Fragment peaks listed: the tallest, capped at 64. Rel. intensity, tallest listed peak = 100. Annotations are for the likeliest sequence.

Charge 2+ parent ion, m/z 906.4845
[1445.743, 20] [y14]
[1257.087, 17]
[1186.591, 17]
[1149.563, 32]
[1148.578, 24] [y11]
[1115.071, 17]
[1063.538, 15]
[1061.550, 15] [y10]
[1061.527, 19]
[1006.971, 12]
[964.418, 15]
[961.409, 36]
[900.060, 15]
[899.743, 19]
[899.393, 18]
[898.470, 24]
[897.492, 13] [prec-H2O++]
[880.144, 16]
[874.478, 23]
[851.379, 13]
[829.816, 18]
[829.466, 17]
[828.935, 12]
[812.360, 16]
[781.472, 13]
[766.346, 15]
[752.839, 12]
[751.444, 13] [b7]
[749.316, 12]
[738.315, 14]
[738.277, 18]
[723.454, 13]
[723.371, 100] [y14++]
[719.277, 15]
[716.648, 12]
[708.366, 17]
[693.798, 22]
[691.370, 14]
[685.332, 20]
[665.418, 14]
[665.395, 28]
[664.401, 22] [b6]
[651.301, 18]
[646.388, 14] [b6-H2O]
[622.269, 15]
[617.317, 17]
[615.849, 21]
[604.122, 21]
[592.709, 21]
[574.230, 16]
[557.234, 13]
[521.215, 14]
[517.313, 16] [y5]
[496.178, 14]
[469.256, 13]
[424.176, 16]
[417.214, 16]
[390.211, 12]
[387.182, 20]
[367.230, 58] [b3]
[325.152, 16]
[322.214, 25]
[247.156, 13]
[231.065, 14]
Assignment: [Carbamidomethyl]-VPLPSLSPTM[Oxidation]QAGTIAR, low

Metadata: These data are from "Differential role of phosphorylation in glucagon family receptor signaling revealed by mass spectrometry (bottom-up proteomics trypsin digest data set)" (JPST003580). Sampled organism(s): Homo sapiens. Sample details: strain: FreeStyle 293-F; material: cells; treatment: glucagon (1-29); dose: 1 µM; time: 10 min. Protease used: trypsin.